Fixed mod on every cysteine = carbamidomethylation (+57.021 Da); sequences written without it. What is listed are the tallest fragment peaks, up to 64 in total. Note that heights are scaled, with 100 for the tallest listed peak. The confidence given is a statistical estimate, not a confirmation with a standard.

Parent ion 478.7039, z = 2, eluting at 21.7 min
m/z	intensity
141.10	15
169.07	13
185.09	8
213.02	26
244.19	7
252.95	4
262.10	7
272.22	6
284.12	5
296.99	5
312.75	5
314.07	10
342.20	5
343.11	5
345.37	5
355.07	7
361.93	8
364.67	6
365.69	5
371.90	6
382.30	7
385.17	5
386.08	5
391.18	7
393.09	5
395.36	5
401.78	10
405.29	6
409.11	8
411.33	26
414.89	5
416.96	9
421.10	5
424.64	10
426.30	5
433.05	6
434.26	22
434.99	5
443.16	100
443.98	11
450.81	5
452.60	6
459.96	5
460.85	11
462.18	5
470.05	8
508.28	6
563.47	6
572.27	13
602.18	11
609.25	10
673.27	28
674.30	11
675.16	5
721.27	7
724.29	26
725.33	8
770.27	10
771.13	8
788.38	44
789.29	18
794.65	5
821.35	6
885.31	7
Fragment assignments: 141.10 a2; 169.07 b2; 244.19 y2-H2O; 262.10 y2; 284.12 b3; 385.17 b4; 391.18 y3-H2O; 409.11 y3; 434.26 y7-H2O++; 443.16 y7++; 572.27 y4; 673.27 y5; 674.30 y5 isotope; 770.27 y6-H2O; 788.38 y6; 789.29 y6 isotope; 885.31 y7
Peptide call: APDTYM[+15.9949]DK (prob. 99%)
Elemental formula: C40H61N9O16S
Precursor mass error: -2.6 ppm

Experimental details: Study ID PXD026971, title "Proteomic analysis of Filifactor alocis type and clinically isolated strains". The sample under study is from Filifactor alocis. The sample: material: cells; medium: fastidious anaerobe agar; time: 3 days; extract: tryptic digest (PreOmics iST). Digestion protease: trypsin. Spectra from Orbitrap Fusion, fragmentation method HCD. Low-resolution MS/MS; allow 0.5 m/z on fragment masses.